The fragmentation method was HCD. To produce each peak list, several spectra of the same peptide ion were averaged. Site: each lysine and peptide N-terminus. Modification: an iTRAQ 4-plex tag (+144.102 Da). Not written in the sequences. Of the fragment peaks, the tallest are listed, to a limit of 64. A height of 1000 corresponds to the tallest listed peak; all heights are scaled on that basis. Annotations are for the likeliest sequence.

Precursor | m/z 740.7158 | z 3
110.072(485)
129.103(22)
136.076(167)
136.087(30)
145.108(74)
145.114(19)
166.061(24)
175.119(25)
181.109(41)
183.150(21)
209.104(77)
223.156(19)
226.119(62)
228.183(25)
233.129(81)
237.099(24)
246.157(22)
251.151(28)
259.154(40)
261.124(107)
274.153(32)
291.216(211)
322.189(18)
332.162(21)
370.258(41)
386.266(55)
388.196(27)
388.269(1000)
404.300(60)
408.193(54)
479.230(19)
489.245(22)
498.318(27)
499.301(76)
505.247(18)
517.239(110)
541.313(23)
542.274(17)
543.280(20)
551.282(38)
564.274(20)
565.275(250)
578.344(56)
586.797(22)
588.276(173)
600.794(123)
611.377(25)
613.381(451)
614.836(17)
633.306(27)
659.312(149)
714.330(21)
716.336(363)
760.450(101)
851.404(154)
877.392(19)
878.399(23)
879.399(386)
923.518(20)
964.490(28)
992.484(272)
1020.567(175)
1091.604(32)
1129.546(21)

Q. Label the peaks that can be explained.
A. 291.216 (y1 +K), 388.269 (y2 +P), 613.381 (y4 +PQ), 760.450 (y5 +F), 923.518 (y6 +Y), 1020.567 (y7 +P), 1091.604 (y8 +A), 614.836 (y9++ +H), 274.153 (b1 +E), 388.196 (b2 +N), 517.239 (b3 +E), 588.276 (b4 +A), 659.312 (b5 +A), 716.336 (b6 +G), 879.399 (b7 +Y), 992.484 (b8 +I), 1129.546 (b9 +H), 565.275 (b9++), 600.794 (b10++ +A), 370.258 (y2-H2O), 498.318 (y3-H2O), 499.301 (y3-NH3), 246.157 (a1), 489.245 (a3), 851.404 (a7), 964.490 (a8), 181.109 (HA-CO internal), 209.104 (HA internal), 223.156 (IH-CO internal), 226.119 (PQ internal), 233.129 (PY-CO internal), 251.151 (IH internal), 261.124 (PY internal), 322.189 (IHA internal), 332.162 (APY internal), 408.193 (PYF internal), 479.230 (APYF internal), 505.247 (PYFP internal), 633.306 (PYFPQ internal), 110.072 (imm. H), 136.076 (imm. Y), 145.108 (tag ion)

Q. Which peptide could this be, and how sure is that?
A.
1. ENEAAGYIHAPYFPQPK [confident, 99%]

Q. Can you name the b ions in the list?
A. b1, b2, b3, b4, b5, b6, b7, b8, b9 and b10.

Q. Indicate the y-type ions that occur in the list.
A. y1, y2, y4, y5, y6, y7, y8 and y9.

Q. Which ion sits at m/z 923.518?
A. m/z: 923.518 | Ion: y6 | Description: the last 6 residues (YFPQPK), charge 1+